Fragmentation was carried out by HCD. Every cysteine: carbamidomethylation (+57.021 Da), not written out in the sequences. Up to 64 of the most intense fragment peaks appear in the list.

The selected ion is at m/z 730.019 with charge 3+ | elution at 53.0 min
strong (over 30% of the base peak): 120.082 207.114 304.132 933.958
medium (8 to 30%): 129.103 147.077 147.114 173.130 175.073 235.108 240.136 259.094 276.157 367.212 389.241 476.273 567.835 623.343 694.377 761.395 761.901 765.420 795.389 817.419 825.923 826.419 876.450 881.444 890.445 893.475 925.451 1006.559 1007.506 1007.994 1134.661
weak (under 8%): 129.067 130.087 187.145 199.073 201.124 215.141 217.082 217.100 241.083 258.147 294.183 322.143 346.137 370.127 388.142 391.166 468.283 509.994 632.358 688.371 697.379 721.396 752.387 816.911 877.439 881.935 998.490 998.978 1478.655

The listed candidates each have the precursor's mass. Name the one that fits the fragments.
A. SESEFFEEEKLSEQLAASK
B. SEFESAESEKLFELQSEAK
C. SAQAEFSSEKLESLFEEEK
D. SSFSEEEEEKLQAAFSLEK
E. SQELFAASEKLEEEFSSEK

SSFSEEEEEKLQAAFSLEK (D). Matched ions (b and y): 2 for A, 2 for B, 2 for C, 19 for D and 2 for E.

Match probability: 99%
Ions assigned:
- 147.114: y1 +K
- 276.157: y2 +E
- 389.241: y3 +L
- 476.273: y4 +S
- 623.343: y5 +F
- 694.377: y6 +A
- 765.420: y7 +A
- 893.475: y8 +Q
- 1006.559: y9 +L
- 1134.661: y10 +K
- 567.835: y10²⁺
- 632.358: y11²⁺ +E
- 761.395: y13²⁺ +EE
- 825.923: y14²⁺ +E
- 890.445: y15²⁺ +E
- 933.958: y16²⁺ +S
- 1007.506: y17²⁺ +F
- 175.073: b2 +SS
- 322.143: b3 +F
- 129.103: y1-H2O
- 130.087: y1-NH3
- 258.147: y2-H2O
- 876.450: y8-NH3
- 688.371: y12-NH3²⁺
- 752.387: y13-H2O²⁺
- 816.911: y14-H2O²⁺
- 817.419: y14-NH3²⁺
- 881.444: y15-H2O²⁺
- 881.935: y15-NH3²⁺
- 925.451: y16-NH3²⁺
- 998.490: y17-H2O²⁺
- 998.978: y17-NH3²⁺
- 304.132: b3-H2O
- 391.166: b4-H2O
- 147.077: a2
- 173.130: int. SL-CO
- 199.073: int. SE-H2O
- 201.124: int. SL
- 207.114: int. SF-CO
- 217.082: int. SE
- 217.100: int. SF-H2O
- 235.108: int. SF
- 241.083: int. EE-H2O
- 259.094: int. EE
- 120.082: imm. F
- 761.901: y13²⁺ isotope
- 826.419: y14²⁺ isotope